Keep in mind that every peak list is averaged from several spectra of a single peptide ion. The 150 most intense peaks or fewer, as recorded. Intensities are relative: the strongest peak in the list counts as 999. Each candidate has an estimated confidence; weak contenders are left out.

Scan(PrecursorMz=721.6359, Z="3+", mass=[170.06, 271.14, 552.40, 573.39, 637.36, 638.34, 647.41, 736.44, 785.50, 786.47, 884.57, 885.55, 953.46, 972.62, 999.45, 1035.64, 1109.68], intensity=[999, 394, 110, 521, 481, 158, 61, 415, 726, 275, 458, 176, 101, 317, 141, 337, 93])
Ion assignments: 637.36 is y5, 736.44 is y6 +V, 1035.64 is y9 +SVL, 638.34 is y5 isotope
Top hit: WEASGDDDDHSVLVADEM(+15.99)R, low

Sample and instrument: Organism(s): Zea mays. Fragmented using HCD. Fragment masses are of low resolution, good to about 0.5 m/z.